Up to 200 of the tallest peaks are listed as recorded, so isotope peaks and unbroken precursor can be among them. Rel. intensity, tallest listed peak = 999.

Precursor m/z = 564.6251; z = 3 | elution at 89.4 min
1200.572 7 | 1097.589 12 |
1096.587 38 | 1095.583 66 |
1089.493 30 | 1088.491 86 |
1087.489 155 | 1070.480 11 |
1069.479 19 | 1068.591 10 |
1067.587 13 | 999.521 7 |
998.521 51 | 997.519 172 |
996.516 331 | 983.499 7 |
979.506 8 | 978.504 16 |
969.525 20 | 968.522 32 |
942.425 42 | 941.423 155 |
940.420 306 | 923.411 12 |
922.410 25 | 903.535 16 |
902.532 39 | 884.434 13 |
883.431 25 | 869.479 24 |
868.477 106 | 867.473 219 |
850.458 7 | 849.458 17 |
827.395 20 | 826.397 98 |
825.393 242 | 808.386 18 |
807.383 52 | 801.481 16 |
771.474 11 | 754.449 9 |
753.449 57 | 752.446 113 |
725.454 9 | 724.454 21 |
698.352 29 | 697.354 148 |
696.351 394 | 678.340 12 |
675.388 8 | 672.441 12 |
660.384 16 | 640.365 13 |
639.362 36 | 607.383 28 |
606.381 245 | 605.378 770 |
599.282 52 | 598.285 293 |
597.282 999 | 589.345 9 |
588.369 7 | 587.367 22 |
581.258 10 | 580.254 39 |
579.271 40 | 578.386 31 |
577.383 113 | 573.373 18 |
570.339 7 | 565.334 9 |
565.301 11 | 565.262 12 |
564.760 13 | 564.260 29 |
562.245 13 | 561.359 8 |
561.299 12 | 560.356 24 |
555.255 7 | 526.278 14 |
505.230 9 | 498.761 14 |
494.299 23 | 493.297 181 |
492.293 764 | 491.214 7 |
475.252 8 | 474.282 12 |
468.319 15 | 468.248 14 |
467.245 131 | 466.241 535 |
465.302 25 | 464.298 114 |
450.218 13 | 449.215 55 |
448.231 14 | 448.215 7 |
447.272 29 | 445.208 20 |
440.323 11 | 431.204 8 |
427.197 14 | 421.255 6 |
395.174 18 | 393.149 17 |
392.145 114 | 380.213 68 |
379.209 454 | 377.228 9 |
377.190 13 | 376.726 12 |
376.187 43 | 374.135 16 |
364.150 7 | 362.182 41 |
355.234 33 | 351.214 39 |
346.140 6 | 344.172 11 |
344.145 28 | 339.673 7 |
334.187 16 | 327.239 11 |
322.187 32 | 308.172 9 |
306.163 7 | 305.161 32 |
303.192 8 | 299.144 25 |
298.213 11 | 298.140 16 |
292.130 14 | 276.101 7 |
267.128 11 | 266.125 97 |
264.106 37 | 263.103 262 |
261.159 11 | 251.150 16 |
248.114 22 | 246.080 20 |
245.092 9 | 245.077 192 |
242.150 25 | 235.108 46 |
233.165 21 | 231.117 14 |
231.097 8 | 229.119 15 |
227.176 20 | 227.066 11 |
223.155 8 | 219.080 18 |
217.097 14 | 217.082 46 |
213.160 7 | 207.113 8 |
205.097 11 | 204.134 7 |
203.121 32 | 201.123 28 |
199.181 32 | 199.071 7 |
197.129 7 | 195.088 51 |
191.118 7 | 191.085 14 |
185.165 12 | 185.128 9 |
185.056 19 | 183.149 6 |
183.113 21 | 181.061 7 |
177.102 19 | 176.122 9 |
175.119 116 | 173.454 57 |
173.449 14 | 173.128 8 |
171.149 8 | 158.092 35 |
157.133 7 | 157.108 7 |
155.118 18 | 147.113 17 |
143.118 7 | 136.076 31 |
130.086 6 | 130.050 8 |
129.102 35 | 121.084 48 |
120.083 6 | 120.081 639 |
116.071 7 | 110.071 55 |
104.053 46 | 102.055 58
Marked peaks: 175.119 is y1; 322.187 is y2; 466.241 is y4; 597.282 is y5; 299.144 is y5²⁺; 696.351 is y6; 825.393 is y7; 940.420 is y8; 1087.489 is y9; 1200.572 is y10; 195.088 is b2; 266.125 is b3; 379.209 is b4; 492.293 is b5; 605.378 is b6; 303.192 is b6²⁺; 752.446 is b7; 376.726 is b7²⁺; 867.473 is b8; 996.516 is b9; 498.761 is b9²⁺; 1095.583 is b10; 157.108 is y1-H2O; 158.092 is y1-NH3; 305.161 is y2-NH3; 362.182 is y3-NH3; 448.231 is y4-H2O; 449.215 is y4-NH3; 579.271 is y5-H2O; 580.254 is y5-NH3; 678.340 is y6-H2O; 339.673 is y6-H2O²⁺; 807.383 is y7-H2O; 922.410 is y8-H2O; 1069.479 is y9-H2O; 248.114 is b3-H2O; 474.282 is b5-H2O; 587.367 is b6-H2O; 849.458 is b8-H2O; 978.504 is b9-H2O; 351.214 is a4; 464.298 is a5; 577.383 is a6; 724.454 is a7; 968.522 is a9; 1067.587 is a10; 157.133 is internal AL-CO; 177.102 is internal GF-CO; 185.128 is internal AL; 191.085 is internal MS-CO; 199.181 is internal LL-CO; 201.123 is internal EV-CO; 203.121 is internal VM-CO; 205.097 is internal GF; 217.082 is internal DE-CO; 219.080 is internal MS; 227.066 is internal DE-H2O; 227.176 is internal LL; 229.119 is internal EV; 231.117 is internal VM; 233.165 is internal IF-CO; 235.108 is internal FD-CO; 242.150 is internal GAL; 245.077 is internal DE; 261.159 is internal IF; 263.103 is internal FD; 276.101 is internal MSG; 292.130 is internal SGF; 298.213 is internal ALL; 344.145 is internal DEV; 355.234 is internal GALL; 374.135 is internal FDE-H2O; 376.187 is internal IFD; 392.145 is internal FDE; 491.214 is internal FDEV; 505.230 is internal IFDE; 102.055 is imm(E); 104.053 is imm(M); 110.071 is imm(H); 120.081 is imm(F); 121.084 is imm(F) isotope; 176.122 is y1 isotope; 246.080 is internal DE isotope; 264.106 is internal FD isotope; 267.128 is b3 isotope; 306.163 is y2-NH3 isotope; 377.190 is internal IFD isotope; 377.228 is b7²⁺ isotope; 380.213 is b4 isotope; 393.149 is internal FDE isotope; 450.218 is y4-NH3 isotope; 465.302 is a5 isotope; 467.245 is y4 isotope; 468.248 is y4 2nd isotope; 493.297 is b5 isotope; 494.299 is b5 2nd isotope; 578.386 is a6 isotope; 581.258 is y5-NH3 isotope; 588.369 is b6-H2O isotope; 598.285 is y5 isotope; 606.381 is b6 isotope; 607.383 is b6 2nd isotope; 697.354 is y6 isotope; 698.352 is y6 2nd isotope; 725.454 is a7 isotope; 753.449 is b7 isotope; 754.449 is b7 2nd isotope; 808.386 is y7-H2O isotope; 826.397 is y7 isotope; 827.395 is y7 2nd isotope; 850.458 is b8-H2O isotope; 868.477 is b8 isotope; 869.479 is b8 2nd isotope; 923.411 is y8-H2O isotope; 941.423 is y8 isotope; 942.425 is y8 2nd isotope; 969.525 is a9 isotope; 979.506 is b9-H2O isotope; 997.519 is b9 isotope; 998.521 is b9 2nd isotope; 999.521 is b9 3rd isotope; 1068.591 is a10 isotope; 1070.480 is y9-H2O isotope; 1088.491 is y9 isotope; 1089.493 is y9 2nd isotope; 1096.587 is b10 isotope; 1097.589 is b10 2nd isotope
Potential peptides:
- HGALLIFDEVMSGFR (confidence 0.99)
PTMs: none | Molecular formula: C77H118N20O21S | Calculated mass: 1690.8501 Da | Precursor mass error: +2.0 ppm | Cleavages seen: 12 of 14 | Protein match: Glutamate-1-semialdehyde 2,1-aminomutase (hemL, A0AA86ALB2) | Protein positions: 231-245 | Measured neutral mass: 1690.853 Da | Residues the ladder does not order: H1-G2, S12-G13

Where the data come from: The study's record names Sulfurospirillum multivorans and Sulfurospirillum cavolei NBRC 109482. Proteomics of Sulfurospirillum multivorans and Sulfurospirillum cavolei to study fermentative hydrogen production. Cells were grown on pyruvate alone (fermentation) or pyruvate with fumarate as electron acceptor (respiration), and their proteomes were compared to identify the hydrogenase and enzymes involved in fermentation. The sample: material: cells; extract: crude extract, short SDS gel cleanup. The proteins were cleaved with trypsin. The spectra come from Orbitrap Fusion, and fragmentation was by HCD.